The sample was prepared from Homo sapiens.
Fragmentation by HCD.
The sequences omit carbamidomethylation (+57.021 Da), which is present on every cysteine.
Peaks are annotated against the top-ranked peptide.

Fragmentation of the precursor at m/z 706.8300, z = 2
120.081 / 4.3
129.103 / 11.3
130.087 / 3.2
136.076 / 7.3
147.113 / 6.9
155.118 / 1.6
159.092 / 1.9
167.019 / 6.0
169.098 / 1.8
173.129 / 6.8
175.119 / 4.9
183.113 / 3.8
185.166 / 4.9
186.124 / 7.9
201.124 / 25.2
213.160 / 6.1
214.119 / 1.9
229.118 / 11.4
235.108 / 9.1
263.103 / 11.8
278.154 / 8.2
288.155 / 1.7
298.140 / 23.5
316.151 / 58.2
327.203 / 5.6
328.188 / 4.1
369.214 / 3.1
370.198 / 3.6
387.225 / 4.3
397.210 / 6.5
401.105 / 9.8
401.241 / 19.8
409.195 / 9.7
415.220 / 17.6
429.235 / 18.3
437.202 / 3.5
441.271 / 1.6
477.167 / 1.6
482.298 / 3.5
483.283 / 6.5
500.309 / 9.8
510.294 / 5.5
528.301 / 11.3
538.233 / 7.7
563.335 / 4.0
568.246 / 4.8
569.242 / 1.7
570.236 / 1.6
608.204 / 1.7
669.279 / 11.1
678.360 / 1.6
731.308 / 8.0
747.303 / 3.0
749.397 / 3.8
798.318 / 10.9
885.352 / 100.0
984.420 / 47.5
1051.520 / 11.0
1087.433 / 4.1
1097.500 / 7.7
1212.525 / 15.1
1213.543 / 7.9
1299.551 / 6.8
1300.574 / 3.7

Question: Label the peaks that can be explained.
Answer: y1 = 147.11, y2 = 278.15, y3 = 409.20, y4 = 538.23, y5 = 669.28, y6 = 798.32, y7 = 885.35, y8 = 984.42, y9 = 1097.50, y10 = 1212.53, y11 = 1299.55, b2 = 201.12, b3 = 316.15, b4 = 429.24, b5 = 528.30, y1-H2O = 129.10, y1-NH3 = 130.09, b2-H2O = 183.11, b3-H2O = 298.14, b5-H2O = 510.29, a2 = 173.13, a3 = 288.16, a4 = 401.24, a5 = 500.31, internal-LV-CO = 185.17, internal-LV = 213.16, internal-DL = 229.12, internal-DLV = 328.19, internal-SDLV = 415.22, internal-SEME = 477.17

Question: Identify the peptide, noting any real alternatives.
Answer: LSDLVSEMEMMK
Certainty: almost certain, 99%

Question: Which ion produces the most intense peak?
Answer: What appears at m/z 885.352 is y7, namely the last 7 residues (SEMEMMK), charge 1+.